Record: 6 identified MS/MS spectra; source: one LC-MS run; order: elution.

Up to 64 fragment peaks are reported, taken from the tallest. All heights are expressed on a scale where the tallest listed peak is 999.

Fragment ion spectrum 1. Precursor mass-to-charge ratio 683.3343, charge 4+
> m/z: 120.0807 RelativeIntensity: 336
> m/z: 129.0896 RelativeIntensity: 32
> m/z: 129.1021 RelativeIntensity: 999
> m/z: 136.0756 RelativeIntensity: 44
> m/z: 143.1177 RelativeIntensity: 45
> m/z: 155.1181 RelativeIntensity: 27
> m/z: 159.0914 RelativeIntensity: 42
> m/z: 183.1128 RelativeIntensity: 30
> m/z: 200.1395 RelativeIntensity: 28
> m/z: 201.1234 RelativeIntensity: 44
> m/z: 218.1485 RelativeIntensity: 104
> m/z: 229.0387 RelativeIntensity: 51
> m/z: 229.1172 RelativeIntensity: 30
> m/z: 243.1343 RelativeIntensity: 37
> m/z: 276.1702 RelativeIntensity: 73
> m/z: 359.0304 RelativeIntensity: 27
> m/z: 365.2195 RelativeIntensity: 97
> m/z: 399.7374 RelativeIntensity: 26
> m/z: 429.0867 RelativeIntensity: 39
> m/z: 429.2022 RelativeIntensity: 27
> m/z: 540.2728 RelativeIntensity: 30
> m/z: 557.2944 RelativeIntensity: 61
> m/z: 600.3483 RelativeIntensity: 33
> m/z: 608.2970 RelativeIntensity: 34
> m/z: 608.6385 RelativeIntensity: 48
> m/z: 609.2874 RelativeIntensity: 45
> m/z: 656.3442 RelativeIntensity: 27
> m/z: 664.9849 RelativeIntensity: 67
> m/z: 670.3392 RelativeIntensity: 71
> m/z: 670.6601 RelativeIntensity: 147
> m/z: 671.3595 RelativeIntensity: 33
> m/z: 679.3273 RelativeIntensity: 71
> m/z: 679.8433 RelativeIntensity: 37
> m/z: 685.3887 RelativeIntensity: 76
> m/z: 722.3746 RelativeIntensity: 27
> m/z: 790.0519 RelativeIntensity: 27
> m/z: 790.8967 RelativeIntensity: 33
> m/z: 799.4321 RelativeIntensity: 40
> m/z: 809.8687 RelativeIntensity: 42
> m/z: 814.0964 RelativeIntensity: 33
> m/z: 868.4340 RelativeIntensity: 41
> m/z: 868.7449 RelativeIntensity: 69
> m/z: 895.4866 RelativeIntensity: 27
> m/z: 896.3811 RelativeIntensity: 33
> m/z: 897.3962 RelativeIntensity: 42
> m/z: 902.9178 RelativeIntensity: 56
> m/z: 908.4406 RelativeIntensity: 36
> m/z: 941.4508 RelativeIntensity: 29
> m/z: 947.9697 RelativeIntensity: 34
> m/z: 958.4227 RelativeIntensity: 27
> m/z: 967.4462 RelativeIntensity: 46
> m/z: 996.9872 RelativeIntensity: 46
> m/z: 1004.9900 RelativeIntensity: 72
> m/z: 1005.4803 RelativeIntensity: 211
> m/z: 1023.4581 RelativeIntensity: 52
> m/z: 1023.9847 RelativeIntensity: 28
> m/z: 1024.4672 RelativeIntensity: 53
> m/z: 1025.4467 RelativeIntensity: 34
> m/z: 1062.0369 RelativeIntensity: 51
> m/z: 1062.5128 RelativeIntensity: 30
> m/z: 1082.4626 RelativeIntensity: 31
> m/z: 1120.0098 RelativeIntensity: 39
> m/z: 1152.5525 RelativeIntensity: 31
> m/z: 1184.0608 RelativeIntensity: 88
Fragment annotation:
y2 +KA: 218.1485
y3 +F: 365.2195
y3(2+): 183.1128
y5 +ED: 609.2874
y6 +I: 722.3746
y8 +AD: 908.4406
y9 +D: 1023.4581
b2 +KA: 200.1395
b5 +VEE: 557.2944
b6 +K: 685.3887
b7(2+) +I: 399.7374
b15(3+): 608.2970
b17(2+) +AD: 1004.9900
y2-NH3: 201.1234
y16-NH3(2+): 958.4227
b5-NH3: 540.2728
imm(F): 120.0807
imm(W): 159.0914
y9 M+1: 1024.4672
Assignment: KAVEEKIEWLESHQDADIEDFKA, probability 0.90
Protein match: Endoplasmic reticulum chaperone BiP (HSPA5, P11021)

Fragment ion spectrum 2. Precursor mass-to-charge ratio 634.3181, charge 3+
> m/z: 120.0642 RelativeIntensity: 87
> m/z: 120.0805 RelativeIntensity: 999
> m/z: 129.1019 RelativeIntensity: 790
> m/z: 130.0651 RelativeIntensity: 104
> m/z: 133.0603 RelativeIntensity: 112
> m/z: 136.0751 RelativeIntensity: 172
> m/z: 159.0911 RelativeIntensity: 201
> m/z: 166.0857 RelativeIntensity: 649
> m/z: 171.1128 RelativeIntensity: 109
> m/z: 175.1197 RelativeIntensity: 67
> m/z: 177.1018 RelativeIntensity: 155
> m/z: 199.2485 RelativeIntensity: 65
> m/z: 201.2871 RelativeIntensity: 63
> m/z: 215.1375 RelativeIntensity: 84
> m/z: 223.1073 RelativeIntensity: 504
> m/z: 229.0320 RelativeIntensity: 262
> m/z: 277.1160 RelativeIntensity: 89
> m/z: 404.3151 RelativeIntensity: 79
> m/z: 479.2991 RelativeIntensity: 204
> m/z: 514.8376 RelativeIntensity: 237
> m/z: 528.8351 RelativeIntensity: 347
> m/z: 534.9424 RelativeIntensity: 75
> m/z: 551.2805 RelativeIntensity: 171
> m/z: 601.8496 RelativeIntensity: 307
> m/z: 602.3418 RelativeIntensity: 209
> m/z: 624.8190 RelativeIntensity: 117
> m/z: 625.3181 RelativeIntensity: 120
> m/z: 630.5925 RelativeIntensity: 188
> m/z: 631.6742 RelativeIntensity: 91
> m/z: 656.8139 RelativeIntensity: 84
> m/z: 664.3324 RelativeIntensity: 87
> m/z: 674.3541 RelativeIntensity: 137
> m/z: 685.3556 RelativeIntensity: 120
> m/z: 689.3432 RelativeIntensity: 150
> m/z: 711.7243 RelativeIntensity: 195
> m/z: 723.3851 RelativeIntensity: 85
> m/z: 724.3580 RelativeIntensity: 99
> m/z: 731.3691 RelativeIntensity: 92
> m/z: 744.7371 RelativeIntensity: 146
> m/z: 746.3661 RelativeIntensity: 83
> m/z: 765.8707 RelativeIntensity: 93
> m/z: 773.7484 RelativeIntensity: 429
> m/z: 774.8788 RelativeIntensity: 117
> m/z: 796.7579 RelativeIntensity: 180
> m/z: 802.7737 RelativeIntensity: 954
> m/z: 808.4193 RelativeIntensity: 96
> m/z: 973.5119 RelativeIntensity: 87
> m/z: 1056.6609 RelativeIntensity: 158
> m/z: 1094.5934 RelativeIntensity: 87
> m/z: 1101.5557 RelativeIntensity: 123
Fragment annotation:
y1 +F: 166.0857
y2 +G: 223.1073
b8: 973.5119
b9 +Q: 1101.5557
b9(2+): 551.2805
b10(2+) +F: 624.8190
b11(2+) +E: 689.3432
b12-NH3(2+): 724.3580
b13-NH3(2+): 774.8788
imm(F): 120.0805
imm(Y): 136.0751
b10(2+) M+1: 625.3181
Assignment: KIRPGEYEQFESTIGF, probability 0.90
Protein match: Band 4.1-like protein 1 (EPB41L1, Q9H4G0)

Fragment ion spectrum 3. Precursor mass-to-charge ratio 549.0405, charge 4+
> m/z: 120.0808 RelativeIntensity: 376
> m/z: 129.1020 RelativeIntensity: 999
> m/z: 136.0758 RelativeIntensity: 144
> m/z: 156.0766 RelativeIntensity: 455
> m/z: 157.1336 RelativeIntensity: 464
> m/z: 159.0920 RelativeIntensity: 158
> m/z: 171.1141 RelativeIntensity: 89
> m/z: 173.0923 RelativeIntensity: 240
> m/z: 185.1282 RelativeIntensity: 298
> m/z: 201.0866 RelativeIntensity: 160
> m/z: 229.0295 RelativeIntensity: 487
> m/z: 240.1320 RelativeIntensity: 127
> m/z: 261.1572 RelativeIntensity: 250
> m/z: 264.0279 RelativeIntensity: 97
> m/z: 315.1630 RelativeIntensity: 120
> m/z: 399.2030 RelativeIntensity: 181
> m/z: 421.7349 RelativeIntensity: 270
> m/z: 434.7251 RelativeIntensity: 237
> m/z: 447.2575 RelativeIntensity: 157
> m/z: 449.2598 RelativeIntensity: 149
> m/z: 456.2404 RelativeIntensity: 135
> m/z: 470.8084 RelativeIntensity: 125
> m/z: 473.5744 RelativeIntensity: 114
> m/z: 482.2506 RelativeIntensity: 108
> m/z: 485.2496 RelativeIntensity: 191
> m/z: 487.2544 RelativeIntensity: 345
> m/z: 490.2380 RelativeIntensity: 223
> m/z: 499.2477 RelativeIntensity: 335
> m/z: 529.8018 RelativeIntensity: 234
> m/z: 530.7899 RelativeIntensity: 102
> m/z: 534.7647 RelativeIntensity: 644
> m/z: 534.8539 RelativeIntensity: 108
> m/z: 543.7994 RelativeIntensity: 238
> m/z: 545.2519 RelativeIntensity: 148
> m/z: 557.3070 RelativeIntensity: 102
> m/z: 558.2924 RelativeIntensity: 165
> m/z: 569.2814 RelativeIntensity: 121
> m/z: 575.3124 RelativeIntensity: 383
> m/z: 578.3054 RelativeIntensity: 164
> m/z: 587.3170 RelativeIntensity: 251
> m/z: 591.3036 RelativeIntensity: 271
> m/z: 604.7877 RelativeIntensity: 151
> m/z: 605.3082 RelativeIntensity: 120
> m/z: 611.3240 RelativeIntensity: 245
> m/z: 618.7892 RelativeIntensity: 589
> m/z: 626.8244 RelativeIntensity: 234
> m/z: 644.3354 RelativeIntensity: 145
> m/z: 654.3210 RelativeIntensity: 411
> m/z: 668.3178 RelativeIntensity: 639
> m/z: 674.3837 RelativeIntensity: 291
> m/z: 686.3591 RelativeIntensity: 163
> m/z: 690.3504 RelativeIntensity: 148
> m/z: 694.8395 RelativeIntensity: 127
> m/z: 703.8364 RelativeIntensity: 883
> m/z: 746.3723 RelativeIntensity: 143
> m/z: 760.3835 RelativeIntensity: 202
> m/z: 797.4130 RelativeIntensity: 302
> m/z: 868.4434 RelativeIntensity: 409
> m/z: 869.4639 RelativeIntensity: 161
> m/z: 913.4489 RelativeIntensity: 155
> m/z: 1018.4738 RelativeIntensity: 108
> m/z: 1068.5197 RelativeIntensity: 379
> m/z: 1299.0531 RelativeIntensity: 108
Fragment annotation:
y2 +KN: 261.1572
y4 +SV: 447.2575
y5 +Q: 575.3124
y6 +V: 674.3837
b9: 1018.4738
b10(2+) +A: 545.2519
b11(2+) +F: 618.7892
b12(2+) +V: 668.3178
b13(2+) +A: 703.8364
b14(2+) +I: 760.3835
y5-H2O: 557.3070
y5-NH3: 558.2924
b2-H2O: 240.1320
b13-H2O(2+): 694.8395
internal RDAF: 490.2380
imm(F): 120.0808
Assignment: KEMSGDVRDAFVAIVQSVKN, probability 0.90
Protein match: Annexin A6 (ANXA6, P08133)

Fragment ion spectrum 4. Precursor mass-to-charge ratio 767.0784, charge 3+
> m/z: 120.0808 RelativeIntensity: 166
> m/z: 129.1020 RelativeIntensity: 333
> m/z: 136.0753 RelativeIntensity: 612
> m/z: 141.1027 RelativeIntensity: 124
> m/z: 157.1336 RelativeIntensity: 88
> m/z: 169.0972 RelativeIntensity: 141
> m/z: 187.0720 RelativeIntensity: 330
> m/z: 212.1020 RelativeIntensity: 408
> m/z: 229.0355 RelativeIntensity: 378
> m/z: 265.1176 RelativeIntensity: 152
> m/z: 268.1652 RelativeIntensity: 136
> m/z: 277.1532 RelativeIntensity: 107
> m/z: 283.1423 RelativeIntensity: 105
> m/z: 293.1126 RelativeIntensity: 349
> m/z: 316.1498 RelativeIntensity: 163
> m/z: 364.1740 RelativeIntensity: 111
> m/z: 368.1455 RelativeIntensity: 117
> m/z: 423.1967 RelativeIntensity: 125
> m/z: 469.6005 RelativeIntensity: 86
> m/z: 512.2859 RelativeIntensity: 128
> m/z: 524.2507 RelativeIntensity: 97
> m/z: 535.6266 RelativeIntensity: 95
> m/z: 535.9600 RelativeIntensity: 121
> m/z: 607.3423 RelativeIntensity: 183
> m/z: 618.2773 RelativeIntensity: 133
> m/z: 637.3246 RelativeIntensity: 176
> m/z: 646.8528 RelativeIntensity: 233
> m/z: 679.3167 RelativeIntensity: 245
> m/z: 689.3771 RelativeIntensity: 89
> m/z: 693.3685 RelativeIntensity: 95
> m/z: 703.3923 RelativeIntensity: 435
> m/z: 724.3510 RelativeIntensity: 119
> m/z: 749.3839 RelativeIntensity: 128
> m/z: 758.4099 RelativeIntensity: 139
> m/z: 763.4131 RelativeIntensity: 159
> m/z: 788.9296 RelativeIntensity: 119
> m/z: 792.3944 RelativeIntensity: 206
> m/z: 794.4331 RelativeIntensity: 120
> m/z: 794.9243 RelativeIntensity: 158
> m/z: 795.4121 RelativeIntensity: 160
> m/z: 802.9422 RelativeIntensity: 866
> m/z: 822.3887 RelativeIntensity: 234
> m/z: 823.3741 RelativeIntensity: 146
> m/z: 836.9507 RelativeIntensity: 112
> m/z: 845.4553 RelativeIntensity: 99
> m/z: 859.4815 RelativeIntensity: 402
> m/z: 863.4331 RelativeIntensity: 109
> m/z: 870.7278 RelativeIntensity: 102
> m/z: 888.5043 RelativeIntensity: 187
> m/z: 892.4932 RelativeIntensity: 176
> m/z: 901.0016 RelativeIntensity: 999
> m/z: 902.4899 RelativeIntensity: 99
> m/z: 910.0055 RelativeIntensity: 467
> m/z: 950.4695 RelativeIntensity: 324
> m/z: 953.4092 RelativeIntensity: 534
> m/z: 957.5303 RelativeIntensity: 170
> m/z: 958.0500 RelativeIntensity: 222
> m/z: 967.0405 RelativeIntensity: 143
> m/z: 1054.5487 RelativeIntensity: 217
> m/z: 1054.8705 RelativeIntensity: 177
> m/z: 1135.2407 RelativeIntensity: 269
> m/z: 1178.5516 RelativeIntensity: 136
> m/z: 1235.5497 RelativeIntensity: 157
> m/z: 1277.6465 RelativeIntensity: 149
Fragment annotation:
y3 +YEG: 368.1455
y14(2+): 795.4121
b12(2+): 646.8528
b13(2+) +L: 703.3923
b15(2+) +QA: 802.9422
b16(2+) +L: 859.4815
b17(2+) +T: 910.0055
y2-H2O: 187.0720
b14-H2O(2+): 758.4099
b15-NH3(2+): 794.4331
b17-H2O(2+): 901.0016
imm(Y): 136.0753
Assignment: KPVTGNLRPEEALQALTIYEG, probability 0.90
Protein match: Cytoplasmic dynein 1 heavy chain 1 (DYNC1H1, Q14204)

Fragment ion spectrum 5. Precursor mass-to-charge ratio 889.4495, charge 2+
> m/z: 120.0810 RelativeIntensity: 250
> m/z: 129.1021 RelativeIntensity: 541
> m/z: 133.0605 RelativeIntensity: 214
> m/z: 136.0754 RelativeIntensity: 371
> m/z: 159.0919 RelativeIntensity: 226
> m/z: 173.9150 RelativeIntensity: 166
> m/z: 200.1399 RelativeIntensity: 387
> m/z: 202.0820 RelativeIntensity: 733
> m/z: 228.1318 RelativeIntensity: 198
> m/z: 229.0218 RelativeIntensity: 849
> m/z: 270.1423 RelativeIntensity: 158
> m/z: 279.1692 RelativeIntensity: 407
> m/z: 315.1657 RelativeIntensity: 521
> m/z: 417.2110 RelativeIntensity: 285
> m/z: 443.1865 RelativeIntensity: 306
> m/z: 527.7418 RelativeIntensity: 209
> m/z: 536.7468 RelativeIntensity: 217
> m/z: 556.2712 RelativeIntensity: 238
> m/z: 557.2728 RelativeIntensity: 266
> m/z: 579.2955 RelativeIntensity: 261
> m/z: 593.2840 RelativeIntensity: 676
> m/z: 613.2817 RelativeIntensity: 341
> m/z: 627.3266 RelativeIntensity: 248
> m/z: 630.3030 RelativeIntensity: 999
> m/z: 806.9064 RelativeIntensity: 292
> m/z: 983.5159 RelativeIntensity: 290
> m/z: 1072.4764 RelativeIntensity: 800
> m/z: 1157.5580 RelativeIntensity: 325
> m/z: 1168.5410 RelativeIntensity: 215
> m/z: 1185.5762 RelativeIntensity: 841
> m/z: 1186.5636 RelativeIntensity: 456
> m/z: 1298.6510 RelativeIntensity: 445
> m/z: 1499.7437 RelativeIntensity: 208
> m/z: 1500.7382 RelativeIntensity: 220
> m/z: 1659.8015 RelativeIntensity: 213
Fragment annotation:
y2 +LF: 279.1692
b5: 630.3030
b10: 1072.4764
b10(2+): 536.7468
b11 +I: 1185.5762
b11(2+): 593.2840
b12 +I: 1298.6510
b14 +SN: 1499.7437
b15(2+) +L: 806.9064
b5-NH3: 613.2817
b10-H2O(2+): 527.7418
b11-NH3: 1168.5410
internal NL-CO: 200.1399
internal SN: 202.0820
internal NL: 228.1318
internal SNI: 315.1657
internal PSGSN: 443.1865
internal PSGSNI: 556.2712
imm(F): 120.0810
b14 M+1: 1500.7382
Assignment: KNNLC(cam)PSGSNIISNLF, probability 0.90
Protein match: CD81 antigen (CD81, P60033)

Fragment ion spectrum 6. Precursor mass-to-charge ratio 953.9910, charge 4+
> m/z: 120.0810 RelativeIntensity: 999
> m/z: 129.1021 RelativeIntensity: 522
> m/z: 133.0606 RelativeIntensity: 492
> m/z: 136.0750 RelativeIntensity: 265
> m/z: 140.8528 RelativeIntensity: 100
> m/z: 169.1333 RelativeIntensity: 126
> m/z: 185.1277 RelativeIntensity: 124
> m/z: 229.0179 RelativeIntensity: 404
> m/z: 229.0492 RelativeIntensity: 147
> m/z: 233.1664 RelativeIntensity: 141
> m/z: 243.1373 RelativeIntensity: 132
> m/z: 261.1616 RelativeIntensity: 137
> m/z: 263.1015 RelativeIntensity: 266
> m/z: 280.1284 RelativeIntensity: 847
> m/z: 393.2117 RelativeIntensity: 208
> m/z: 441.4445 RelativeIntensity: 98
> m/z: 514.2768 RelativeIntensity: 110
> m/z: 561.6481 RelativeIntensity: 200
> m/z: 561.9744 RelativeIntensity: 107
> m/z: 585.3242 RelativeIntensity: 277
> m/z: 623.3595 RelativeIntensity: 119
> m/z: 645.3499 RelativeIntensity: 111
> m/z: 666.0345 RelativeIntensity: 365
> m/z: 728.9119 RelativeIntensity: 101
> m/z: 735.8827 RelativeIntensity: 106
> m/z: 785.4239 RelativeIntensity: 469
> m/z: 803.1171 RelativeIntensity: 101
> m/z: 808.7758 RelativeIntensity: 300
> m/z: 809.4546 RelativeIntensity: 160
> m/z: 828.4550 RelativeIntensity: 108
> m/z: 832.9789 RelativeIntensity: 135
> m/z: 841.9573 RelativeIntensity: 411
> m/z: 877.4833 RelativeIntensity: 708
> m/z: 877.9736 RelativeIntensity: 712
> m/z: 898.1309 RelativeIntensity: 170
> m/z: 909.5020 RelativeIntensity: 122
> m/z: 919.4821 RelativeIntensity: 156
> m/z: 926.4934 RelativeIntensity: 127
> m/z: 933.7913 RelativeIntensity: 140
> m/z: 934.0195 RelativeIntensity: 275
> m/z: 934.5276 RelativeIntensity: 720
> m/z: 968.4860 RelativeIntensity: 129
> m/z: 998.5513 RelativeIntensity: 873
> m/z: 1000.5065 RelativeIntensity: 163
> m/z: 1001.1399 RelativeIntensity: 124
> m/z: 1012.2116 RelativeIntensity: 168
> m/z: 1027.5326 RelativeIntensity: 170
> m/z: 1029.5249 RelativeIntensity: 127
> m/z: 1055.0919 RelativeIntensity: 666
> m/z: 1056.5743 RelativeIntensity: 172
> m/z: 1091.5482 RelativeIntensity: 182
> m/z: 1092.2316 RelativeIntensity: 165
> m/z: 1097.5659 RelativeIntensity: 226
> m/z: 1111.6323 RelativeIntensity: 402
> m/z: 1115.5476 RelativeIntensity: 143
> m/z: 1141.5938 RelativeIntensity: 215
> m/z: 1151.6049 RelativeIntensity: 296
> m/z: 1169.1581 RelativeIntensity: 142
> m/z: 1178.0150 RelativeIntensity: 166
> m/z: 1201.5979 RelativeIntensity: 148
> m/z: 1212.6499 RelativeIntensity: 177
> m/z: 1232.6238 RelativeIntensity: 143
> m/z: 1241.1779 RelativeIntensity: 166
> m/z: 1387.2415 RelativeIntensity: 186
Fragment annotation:
y1 +N: 133.0606
y2 +F: 280.1284
y3 +I: 393.2117
b14(2+): 735.8827
b15(2+) +V: 785.4239
b16(2+) +I: 841.9573
b16(3+): 561.6481
b17(2+) +A: 877.4833
b17(3+): 585.3242
b18(2+) +L: 934.0195
b19(2+) +E: 998.5513
b19(3+): 666.0345
b20(2+) +L: 1055.0919
b21(2+) +L: 1111.6323
y2-NH3: 263.1015
internal IA: 185.1277
internal IF-CO: 233.1664
internal IF: 261.1616
imm(F): 120.0810
imm(Y): 136.0750
Assignment: KEVGRKPPTFGDASVIALELLNSGYEFDEGSIIFN, probability 0.90
Protein match: ATP synthase F(1) complex subunit gamma, mitochondrial (ATP5F1C, P36542)

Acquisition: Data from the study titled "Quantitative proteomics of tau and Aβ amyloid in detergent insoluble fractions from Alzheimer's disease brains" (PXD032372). Species sampled: Homo sapiens. Experimental condition: material: frontal cortex; clinical group: Alzheimer's disease. Cleaved with Lys-N. Instrument: Orbitrap Eclipse; fragmentation: HCD.